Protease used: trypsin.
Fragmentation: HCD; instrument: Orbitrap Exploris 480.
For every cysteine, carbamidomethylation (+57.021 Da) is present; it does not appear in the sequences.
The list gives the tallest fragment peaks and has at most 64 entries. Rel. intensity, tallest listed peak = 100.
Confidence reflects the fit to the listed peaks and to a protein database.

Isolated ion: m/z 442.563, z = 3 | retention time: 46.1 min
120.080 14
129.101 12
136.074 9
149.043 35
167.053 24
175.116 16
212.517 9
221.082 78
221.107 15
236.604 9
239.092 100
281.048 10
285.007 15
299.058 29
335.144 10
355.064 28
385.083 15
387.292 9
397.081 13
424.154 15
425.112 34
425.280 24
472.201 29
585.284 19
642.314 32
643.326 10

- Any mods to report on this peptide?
  No modifications to list.

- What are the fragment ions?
  175.116 is y1, 236.604 is y3^2+, 335.144 is y2, 472.201 is y3, 585.284 is y4, 642.314 is b5

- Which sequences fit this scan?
  1. NRELEVIHCR [99%]

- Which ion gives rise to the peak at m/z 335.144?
  m/z 335.144 is assigned as y2, that is, the last 2 residues (CR), charge 1+.

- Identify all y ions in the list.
  y1, y2, y3 and y4.

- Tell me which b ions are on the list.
  b5.